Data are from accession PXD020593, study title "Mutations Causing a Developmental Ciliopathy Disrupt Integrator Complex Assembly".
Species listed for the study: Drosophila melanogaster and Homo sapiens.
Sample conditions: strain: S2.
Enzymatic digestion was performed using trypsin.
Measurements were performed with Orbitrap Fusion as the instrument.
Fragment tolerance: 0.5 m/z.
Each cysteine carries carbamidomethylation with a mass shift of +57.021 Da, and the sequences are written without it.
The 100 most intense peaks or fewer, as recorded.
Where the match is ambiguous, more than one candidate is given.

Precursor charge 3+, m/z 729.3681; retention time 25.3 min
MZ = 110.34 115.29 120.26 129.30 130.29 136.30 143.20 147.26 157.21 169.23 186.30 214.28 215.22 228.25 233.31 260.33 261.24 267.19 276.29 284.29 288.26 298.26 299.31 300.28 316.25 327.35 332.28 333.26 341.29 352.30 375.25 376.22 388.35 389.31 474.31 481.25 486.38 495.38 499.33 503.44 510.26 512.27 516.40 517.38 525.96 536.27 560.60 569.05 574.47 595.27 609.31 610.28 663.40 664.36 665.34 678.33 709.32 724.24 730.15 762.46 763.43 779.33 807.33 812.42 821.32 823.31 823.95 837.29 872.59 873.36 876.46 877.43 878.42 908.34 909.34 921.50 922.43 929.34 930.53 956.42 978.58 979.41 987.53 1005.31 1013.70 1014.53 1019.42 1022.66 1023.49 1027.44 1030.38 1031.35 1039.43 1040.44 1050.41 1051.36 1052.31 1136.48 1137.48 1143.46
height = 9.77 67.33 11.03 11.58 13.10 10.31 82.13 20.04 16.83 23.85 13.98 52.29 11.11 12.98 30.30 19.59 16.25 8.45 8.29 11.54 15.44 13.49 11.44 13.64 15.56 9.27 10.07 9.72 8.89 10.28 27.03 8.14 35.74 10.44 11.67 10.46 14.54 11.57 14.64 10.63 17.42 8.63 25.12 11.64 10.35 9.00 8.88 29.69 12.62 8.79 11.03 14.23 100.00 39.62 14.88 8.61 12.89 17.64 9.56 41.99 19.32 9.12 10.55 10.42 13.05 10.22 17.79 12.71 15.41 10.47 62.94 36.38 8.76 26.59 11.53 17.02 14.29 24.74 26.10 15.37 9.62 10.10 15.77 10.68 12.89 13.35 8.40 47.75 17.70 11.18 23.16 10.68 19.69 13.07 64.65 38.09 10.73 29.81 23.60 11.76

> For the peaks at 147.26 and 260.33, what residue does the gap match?
A gap of 113.07 fits leucine or isoleucine (L/I), residue mass 113.08.

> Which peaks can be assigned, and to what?
ion	m/z
y1 +K	147.26
y2 +L	260.33
y4 +GA	388.35
y5 +Q	516.40
y6 +F	663.40
y7 +V	762.46
y8 +N	876.46
y9 +Y	1039.43
y10 +P	1136.48
y10 2+	569.05
y16 2+	930.53
y18 2+ +AL	1022.66
b2 +AA	143.20
b3 +A	214.28
b4 +L	327.35
b7 +DVH	678.33
b8 +E	807.33
b9 +N	921.50
b10 +E	1050.41
b10 2+	525.96
b11 2+ +P	574.47
a2	115.29
Imm-F	120.26
y4 isotope	389.31
y5 isotope	517.38
y6 isotope	664.36
y7 isotope	763.43
y8 isotope	877.43
y9 isotope	1040.44
b10 isotope	1051.36
y10 isotope	1137.48

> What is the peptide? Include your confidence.
AAALDVHENEPYNVFQGALK
Reliability: firm, 99%

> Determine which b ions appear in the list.
b2, b3, b4, b7, b8, b9, b10 and b11.

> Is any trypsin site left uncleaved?
Missed sites: 0.

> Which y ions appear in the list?
y1, y2, y4, y5, y6, y7, y8, y9, y10, y16 and y18.

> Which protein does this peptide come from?
C-terminal-binding protein (CtBP, O46036, Drosophila melanogaster), residues 286 to 305.